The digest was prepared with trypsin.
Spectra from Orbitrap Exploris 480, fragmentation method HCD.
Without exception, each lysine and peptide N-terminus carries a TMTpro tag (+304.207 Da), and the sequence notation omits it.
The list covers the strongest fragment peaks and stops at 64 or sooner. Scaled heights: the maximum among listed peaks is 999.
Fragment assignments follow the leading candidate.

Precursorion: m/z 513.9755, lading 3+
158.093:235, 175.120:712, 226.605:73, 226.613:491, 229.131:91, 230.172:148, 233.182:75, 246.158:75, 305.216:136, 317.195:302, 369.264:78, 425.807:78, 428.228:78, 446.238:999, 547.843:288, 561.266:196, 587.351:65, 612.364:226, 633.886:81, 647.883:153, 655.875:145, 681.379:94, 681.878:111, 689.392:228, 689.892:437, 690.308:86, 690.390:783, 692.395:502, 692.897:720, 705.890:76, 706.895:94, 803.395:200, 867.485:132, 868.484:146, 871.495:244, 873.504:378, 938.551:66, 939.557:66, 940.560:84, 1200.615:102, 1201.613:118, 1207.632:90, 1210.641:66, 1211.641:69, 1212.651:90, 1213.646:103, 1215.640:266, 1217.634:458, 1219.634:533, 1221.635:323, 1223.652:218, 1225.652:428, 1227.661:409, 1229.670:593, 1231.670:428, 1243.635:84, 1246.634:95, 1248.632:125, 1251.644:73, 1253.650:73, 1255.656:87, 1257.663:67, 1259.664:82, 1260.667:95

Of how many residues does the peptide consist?
8 amino acid residues.

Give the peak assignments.
175.12 y1, 246.16 y2, 317.20 y3, 446.24 y4, 561.27 y5, 690.31 y6, 803.40 y7, 369.26 b1++, 425.81 b2++, 547.84 b4++, 612.36 b5++, 647.88 b6++, 158.09 y1-NH3, 229.13 y2-NH3, 428.23 y4-H2O, 305.22 cleaved tag

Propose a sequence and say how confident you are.
KLEDEAAR - firm

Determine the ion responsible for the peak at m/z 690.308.
m/z 690.308 is due to y6, that is, the last 6 residues (EDEAAR), charge 1+.

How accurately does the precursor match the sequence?
Calculated m/z 513.9711 implies an error of +8.6 ppm.